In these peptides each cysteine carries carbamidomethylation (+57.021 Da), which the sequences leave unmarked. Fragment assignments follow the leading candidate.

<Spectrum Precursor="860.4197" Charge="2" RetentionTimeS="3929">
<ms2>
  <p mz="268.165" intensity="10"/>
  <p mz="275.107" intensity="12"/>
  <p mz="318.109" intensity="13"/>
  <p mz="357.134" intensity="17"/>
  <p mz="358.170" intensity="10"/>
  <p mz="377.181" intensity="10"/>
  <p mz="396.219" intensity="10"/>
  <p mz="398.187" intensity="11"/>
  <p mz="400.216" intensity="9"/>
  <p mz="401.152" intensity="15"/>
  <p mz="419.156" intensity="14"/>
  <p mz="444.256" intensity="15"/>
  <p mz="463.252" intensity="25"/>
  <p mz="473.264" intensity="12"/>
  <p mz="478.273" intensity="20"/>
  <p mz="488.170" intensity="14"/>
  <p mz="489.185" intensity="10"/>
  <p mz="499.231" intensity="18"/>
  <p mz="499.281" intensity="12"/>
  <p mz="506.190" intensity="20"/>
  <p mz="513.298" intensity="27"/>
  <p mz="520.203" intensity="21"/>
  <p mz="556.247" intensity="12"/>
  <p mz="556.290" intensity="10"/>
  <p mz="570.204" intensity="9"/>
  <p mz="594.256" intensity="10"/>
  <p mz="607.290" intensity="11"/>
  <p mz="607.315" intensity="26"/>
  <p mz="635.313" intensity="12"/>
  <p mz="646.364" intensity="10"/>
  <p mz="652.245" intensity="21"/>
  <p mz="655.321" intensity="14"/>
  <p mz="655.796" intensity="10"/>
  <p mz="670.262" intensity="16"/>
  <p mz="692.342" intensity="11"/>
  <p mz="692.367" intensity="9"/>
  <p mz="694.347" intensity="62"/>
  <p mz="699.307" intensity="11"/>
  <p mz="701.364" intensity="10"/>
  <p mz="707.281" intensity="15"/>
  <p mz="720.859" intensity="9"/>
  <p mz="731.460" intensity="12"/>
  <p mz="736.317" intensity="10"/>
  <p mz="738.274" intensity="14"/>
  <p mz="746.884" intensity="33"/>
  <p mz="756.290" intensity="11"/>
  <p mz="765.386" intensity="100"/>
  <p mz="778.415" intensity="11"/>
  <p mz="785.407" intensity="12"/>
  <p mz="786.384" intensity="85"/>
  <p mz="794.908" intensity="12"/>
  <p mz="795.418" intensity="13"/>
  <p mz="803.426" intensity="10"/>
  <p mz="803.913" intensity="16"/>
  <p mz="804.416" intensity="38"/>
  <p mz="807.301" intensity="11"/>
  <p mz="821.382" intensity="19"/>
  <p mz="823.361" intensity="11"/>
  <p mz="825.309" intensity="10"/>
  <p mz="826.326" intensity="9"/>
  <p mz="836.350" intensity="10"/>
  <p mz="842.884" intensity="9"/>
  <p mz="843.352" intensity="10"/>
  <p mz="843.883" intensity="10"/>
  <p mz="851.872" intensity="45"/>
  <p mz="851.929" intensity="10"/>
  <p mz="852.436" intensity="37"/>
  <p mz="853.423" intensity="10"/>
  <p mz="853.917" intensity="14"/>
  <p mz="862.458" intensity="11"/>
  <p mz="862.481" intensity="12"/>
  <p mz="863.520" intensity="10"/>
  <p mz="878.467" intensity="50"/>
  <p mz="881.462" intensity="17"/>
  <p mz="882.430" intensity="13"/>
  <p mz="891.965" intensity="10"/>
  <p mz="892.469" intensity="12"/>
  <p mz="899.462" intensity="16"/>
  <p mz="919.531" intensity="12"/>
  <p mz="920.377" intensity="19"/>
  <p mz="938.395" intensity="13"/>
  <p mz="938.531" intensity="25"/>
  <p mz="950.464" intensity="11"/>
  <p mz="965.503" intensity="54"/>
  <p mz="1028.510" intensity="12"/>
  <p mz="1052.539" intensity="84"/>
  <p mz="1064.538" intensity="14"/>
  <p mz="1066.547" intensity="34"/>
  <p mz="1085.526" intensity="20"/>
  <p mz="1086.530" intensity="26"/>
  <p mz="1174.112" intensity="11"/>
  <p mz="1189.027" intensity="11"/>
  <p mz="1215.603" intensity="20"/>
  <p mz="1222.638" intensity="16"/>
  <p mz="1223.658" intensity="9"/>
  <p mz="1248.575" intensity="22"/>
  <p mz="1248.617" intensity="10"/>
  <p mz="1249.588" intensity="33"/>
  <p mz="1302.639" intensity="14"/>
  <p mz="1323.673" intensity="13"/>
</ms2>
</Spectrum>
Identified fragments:
m/z 786.384: y6
m/z 899.462: y7 +L
m/z 1028.510: y8 +E
m/z 1085.526: y9 +G
m/z 1248.575: y10 +Y
m/z 635.313: b5
m/z 692.342: b6 +G
m/z 821.382: b7 +E
m/z 881.462: y7-H2O
m/z 882.430: y7-NH3
m/z 268.165: b3-H2O
m/z 1086.530: y9 M+1
m/z 1249.588: y10 M+1
Assignment: LTAWYGELPYTYSR, probability 0.90
PTMs: none | Molecular formula: C82H114N18O23 | Mass error: -3.2 ppm | Backbone bonds with an ion: 5 of 13 | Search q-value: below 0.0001 | Protein match: Alpha-ketoglutarate-dependent dioxygenase alkB homolog 3 (ALKBH3, Q96Q83) | Organism: Homo sapiens | Order not fixed by the main ion series: L1-W4, P9-R14
Probable second peptide in the scan: MDATSYSSIASEFGVR (2+), giving b3 318.109, b4 419.156, b5 506.190, y5 607.315, y6 694.347, b7 756.290, y7 765.386, y8 878.467, y9 965.503, y10 1052.539, y11 1215.603, y12 1302.639

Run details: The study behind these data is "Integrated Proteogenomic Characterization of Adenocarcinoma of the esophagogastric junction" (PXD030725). Source species: Homo sapiens. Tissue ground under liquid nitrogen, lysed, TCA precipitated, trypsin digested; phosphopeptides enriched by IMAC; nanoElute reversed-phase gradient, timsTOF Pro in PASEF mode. The sample: material: esophagogastric junction tissue. Digestion: trypsin.